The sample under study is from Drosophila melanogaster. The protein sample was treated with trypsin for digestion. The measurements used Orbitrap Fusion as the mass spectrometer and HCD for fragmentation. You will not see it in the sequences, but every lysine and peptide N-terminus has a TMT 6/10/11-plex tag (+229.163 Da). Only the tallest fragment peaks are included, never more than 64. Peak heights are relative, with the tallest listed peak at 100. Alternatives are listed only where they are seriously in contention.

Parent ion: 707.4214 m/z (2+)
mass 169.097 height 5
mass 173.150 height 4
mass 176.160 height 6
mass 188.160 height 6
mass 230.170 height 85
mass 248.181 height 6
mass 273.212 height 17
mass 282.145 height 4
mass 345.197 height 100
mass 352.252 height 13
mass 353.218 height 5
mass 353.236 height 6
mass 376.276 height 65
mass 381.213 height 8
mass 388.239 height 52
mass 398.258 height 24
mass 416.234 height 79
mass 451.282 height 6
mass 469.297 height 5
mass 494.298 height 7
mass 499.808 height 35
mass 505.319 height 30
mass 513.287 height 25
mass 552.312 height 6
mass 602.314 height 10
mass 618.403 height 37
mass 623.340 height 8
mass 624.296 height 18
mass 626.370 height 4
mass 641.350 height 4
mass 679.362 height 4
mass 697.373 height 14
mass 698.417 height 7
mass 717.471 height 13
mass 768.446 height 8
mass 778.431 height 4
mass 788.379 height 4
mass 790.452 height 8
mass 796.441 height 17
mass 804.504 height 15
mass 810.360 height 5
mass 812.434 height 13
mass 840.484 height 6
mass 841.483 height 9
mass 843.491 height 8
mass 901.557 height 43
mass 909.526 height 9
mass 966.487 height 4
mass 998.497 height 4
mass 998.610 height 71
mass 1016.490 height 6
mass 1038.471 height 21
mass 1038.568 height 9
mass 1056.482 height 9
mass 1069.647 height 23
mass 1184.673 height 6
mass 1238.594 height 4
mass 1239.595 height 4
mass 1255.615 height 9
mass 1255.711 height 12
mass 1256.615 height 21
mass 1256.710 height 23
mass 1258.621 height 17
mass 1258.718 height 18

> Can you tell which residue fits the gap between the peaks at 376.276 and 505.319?
Taking the difference yields 129.043, in agreement with glutamate (E), residue mass 129.043.

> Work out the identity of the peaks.
376.276 = y1 +K, 505.319 = y2 +E, 618.403 = y3 +L, 717.471 = y4 +V, 804.504 = y5 +S, 901.557 = y6 +P, 451.282 = y6^2, 998.610 = y7 +P, 499.808 = y7^2, 1069.647 = y8 +A, 345.197 = b1 +D, 416.234 = b2 +A, 513.287 = b3 +P, 697.373 = b5 +PS, 796.441 = b6 +V, 909.526 = b7 +L, 1038.568 = b8 +E, 679.362 = b5-18, 778.431 = b6-18, 388.239 = a2, 768.446 = a6, 698.417 = precursor-18^2, 169.097 = AP internal, 282.145 = PPS internal, 381.213 = PPSV internal, 494.298 = PPSVL internal, 623.340 = PPSVLE internal, 230.170 = tag ion

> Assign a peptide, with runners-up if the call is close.
DAPPSVLEK 99%

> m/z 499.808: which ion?
The peak at m/z 499.808 comes from y7^2, that is, the last 7 residues (PPSVLEK), charge 2+.

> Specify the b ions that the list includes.
b1, b2, b3, b5, b6, b7 and b8.

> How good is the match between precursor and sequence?
A theoretical m/z of 707.4213 puts the error at +0.1 ppm.